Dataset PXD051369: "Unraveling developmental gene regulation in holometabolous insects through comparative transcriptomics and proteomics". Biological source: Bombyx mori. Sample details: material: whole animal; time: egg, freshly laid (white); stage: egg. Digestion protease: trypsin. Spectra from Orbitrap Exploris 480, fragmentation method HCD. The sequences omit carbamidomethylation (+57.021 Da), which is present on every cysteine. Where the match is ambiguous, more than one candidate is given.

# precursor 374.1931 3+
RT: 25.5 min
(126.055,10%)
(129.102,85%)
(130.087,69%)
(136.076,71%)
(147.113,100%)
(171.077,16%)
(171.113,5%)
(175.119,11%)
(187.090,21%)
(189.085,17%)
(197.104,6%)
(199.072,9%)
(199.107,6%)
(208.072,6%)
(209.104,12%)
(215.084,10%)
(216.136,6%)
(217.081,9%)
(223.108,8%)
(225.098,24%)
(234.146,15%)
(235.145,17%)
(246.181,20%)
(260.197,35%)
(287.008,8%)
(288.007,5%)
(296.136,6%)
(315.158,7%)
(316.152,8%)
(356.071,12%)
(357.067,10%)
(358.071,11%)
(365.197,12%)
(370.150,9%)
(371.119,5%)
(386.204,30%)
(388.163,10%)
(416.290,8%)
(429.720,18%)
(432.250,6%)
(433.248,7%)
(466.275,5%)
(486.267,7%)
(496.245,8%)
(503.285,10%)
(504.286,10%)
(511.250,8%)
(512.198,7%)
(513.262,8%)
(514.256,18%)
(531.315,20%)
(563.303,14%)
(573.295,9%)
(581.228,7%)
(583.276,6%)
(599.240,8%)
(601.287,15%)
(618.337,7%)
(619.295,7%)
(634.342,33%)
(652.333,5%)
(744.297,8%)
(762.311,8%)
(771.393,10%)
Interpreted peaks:
mz,ion
147.11,y1
129.10,y1-H2O
136.08,imm. Y
130.09,y1-NH3
260.20,y2
634.34,y6
386.20,y7(2+)
225.10,internal SH
429.72,y8(2+)
189.09,internal SE-CO
235.15,a2
563.30,y5
209.10,internal HA
388.16,internal YSH
771.39,y7
199.07,internal SE-H2O
370.15,internal YSH-H2O
217.08,internal SE
511.25,y9(2+)
296.14,internal SHA
197.10,internal SH-CO
Potential peptides: {"VYSHASSELK": "almost certain"}
PTMs: none
Formula: C49H77N13O17
Calculated monoisotopic mass: 1119.5560 Da
Bond coverage: 7 of 9
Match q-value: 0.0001
From protein: S-formylglutathione hydrolase (A0A8R2AJN6)
Residues: 19-28
Observed mass: 1119.557 Da